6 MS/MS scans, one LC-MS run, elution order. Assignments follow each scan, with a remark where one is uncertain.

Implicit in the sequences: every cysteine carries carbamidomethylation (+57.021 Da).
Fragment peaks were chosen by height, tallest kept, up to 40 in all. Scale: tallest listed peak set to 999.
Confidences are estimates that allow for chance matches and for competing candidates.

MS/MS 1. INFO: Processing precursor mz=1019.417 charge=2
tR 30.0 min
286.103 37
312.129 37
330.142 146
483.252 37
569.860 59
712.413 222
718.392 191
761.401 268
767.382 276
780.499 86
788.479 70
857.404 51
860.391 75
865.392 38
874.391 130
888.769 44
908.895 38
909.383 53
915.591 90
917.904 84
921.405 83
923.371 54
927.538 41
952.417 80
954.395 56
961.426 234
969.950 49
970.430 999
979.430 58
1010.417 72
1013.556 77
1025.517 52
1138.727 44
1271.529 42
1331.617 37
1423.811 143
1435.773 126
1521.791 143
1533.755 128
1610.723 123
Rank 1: R[+6.0201]GGHS[+79.9663]SVSTESESSSFHSS 30% / R[+6.0201]GGHSSVS[+79.9663]TESESSSFHSS 20% / R[+6.0201]GGHSS[+79.9663]VSTESESSSFHSS 15% / R[+6.0201]GGHSSVST[+79.9663]ESESSSFHSS 10% / anything else 25%
Peak assignments (first sequence): 330.14 [y3], 954.40 [y9], 923.37 [b17 2+], 312.13 [y3-H2O], 483.25 [b5-H3PO4], 1610.72 [b16-H3PO4], 874.39 [b17-H3PO4 2+], 917.90 [b18-H3PO4 2+], 970.43 [precursor-H3PO4 2+], 1010.42 [precursor-H2O 2+]

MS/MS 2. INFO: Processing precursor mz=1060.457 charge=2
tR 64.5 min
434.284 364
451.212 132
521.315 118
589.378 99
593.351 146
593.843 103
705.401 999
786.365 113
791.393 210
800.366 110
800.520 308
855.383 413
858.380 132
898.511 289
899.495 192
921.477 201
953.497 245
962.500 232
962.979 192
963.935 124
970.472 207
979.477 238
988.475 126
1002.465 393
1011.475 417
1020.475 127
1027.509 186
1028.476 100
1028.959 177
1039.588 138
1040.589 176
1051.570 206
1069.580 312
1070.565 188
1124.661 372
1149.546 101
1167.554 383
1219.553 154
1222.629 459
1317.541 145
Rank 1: AM[+15.9949]VSPFHS[+79.9663]PPST[+79.9663]PSSPGVR[+6.0201] 75% / AM[+15.9949]VSPFHS[+79.9663]PPS[+79.9663]TPSSPGVR[+6.0201] 15%
Protein's organism: Homo sapiens
Peak assignments (first sequence): 434.28 [y4], 521.32 [y5], 705.40 [y7], 1167.55 [y11], 858.38 [y15 2+], 786.37 [b7], 1069.58 [y11-H3PO4], 1149.55 [y11-H2O], 855.38 [b8-H3PO4], 1317.54 [b12-H3PO4], 1011.48 [precursor-H3PO4 2+]

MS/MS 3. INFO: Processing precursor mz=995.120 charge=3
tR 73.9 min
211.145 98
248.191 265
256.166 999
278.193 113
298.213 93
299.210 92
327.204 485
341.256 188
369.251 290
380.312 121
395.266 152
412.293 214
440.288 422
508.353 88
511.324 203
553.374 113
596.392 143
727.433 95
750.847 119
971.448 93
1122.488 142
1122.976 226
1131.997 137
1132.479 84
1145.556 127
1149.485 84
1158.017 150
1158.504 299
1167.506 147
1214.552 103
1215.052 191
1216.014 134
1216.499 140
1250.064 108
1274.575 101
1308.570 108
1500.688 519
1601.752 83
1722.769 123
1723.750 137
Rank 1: LAALALAS[+79.9663]SENSSSTPEECEEMSEK[+4.0251]PK[+4.0251] 20% / LAALALASSENS[+79.9663]SSTPEECEEMSEK[+4.0251]PK[+4.0251] 20% / LAALALASS[+79.9663]ENSSSTPEECEEMSEK[+4.0251]PK[+4.0251] 15% / LAALALASSENSS[+79.9663]STPEECEEMSEK[+4.0251]PK[+4.0251] 15% / anything else 30%
Peak assignments (first sequence): 248.19 [y2], 380.31 [y3], 596.39 [y5], 727.43 [y6], 1145.56 [y9], 1274.58 [y10], 1500.69 [y12], 750.85 [y12 2+], 1601.75 [y13], 1216.01 [y21 2+], 256.17 [b3], 369.25 [b4], 440.29 [b5], 553.37 [b6], 341.26 [a4], 412.29 [a5], 298.21 [int. LAL], 327.20 [int. AALA]

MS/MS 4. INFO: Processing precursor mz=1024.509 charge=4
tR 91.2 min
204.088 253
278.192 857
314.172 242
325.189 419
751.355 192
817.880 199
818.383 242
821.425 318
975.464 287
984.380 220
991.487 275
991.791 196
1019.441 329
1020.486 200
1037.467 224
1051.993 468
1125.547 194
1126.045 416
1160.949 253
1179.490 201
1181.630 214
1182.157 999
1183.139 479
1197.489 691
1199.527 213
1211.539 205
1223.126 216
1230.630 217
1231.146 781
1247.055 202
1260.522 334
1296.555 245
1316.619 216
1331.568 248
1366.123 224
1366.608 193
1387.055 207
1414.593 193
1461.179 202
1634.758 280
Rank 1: EGPTDHLESACPLNLPLQNNHTAADMYLSPVR[+6.0201]S[+79.9663]PK[+4.0251]K[+4.0251] 35% / EGPTDHLESACPLNLPLQNNHTAADMYLS[+79.9663]PVR[+6.0201]SPK[+4.0251]K[+4.0251] 20% / anything else 45%
Peak assignments (first sequence): 1231.15 [y21 2+], 1037.47 [b10], 1197.49 [b11], 1634.76 [b15], 817.88 [b15 2+], 1182.16 [y21-H3PO4 2+], 1019.44 [b10-H2O], 1179.49 [b11-H2O], 1211.54 [b22-NH3 2+], 325.19 [int. PLN], 818.38 [b15 2+ 13C]

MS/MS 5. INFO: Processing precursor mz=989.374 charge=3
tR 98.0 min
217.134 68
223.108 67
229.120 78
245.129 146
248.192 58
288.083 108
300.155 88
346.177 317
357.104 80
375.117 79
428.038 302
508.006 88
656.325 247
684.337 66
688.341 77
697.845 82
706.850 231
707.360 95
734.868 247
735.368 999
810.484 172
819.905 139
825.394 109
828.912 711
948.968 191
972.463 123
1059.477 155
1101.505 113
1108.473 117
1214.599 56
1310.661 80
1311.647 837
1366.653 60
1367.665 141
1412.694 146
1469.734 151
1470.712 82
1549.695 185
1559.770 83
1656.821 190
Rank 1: DGDSYDPYDFS[+79.9663]DT[+79.9663]EEEMPQVHTPK[+4.0251] 25% / DGDSYDPYDFS[+79.9663]DTEEEMPQVHT[+79.9663]PK[+4.0251] 10% / DGDSYDPY[+79.9663]DFS[+79.9663]DTEEEMPQVHTPK[+4.0251] 5% / DGDSYDPYDFSDT[+79.9663]EEEMPQVHT[+79.9663]PK[+4.0251] 5% / anything else 55%
Peak assignments (first sequence): 248.19 [y2], 810.48 [y7], 288.08 [b3], 375.12 [b4], 1310.66 [y11-H2O], 656.33 [y11-NH3 2+], 1108.47 [y18-H3PO4 2+], 357.10 [b4-H2O]

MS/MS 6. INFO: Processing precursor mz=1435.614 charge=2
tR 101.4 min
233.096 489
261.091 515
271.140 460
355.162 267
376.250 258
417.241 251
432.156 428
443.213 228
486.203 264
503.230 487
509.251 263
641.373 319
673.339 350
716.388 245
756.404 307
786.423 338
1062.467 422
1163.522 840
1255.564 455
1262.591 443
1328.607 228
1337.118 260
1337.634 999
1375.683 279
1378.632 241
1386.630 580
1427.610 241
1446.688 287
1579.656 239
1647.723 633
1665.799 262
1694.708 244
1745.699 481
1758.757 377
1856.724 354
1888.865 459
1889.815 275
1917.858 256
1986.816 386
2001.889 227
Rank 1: VQSGMGLILQGYES[+79.9663]GS[+79.9663]EEEGEIHEK[+4.0251] 65% / VQSGMGLILQGY[+79.9663]ESGS[+79.9663]EEEGEIHEK[+4.0251] 15% / VQSGMGLILQGY[+79.9663]ES[+79.9663]GSEEEGEIHEK[+4.0251] 5%
Protein's organism: Homo sapiens
Peak assignments (first sequence): 417.24 [y3], 716.39 [y6], 503.23 [b5], 673.34 [b7], 786.42 [b8], 1745.70 [y15-H3PO4], 1986.82 [y17-H3PO4], 355.16 [b4-NH3], 486.20 [b5-NH3], 1386.63 [precursor-H3PO4 2+]

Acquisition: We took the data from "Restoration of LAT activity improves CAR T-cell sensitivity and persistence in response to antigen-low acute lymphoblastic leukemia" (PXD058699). Organism of origin: Homo sapiens. Sample details: strain: Jurkat (CD22BBz CAR clone) co-incubated with NALM6; material: cells; time: 15 min co-incubation; extract: phosphopeptides (TiO2 and Fe-NTA enrichment); fraction: high pH fraction 11. Proteins were digested with trypsin. MS2 spectra: HCD, acquired on Q Exactive HF-X.